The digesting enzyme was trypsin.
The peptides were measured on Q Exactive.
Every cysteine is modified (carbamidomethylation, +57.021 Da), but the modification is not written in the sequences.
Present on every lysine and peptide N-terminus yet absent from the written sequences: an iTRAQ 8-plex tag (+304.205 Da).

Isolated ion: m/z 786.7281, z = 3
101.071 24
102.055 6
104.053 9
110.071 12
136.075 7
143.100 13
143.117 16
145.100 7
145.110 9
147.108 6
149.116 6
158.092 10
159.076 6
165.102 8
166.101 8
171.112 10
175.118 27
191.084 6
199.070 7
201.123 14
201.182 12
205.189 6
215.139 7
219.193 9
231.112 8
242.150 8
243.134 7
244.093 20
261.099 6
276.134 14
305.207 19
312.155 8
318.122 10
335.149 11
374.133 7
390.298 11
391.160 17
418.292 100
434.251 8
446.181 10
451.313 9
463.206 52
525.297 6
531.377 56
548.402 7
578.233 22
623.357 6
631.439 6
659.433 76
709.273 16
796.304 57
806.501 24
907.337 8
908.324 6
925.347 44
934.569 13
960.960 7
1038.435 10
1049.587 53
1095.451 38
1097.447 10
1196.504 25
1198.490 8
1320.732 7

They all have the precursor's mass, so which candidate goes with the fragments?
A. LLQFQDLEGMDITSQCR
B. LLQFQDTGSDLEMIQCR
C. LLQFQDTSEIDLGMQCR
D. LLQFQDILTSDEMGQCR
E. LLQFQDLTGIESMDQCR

E
Matches among the b and y ions: 10 for A, 9 for B, 9 for C, 10 for D and 17 for E.

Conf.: near certain, 99%
Fragment assignments:
m/z 101.071: immonium Q
m/z 102.055: immonium E
m/z 104.053: immonium M
m/z 143.117: int. GI-CO
m/z 158.092: y_1-NH3
m/z 159.076: int. TG
m/z 171.112: int. GI
m/z 175.118: y_1
m/z 215.139: int. LT
m/z 242.150: int. LQ
m/z 243.134: int. IE
m/z 244.093: int. QD
m/z 276.134: int. QF
m/z 318.122: y_2-NH3
m/z 335.149: y_2
m/z 390.298: a_1
m/z 391.160: int. FQD
m/z 418.292: b_1
m/z 446.181: y_3-NH3
m/z 463.206: y_3
m/z 531.377: b_2
m/z 578.233: y_4
m/z 631.439: a_3
m/z 659.433: b_3
m/z 709.273: y_5
m/z 796.304: y_6
m/z 806.501: b_4
m/z 907.337: y_7-H2O
m/z 908.324: y_7-NH3
m/z 925.347: y_7
m/z 934.569: b_5
m/z 1038.435: y_8
m/z 1049.587: b_6
m/z 1095.451: y_9
m/z 1196.504: y_10
m/z 1320.732: b_9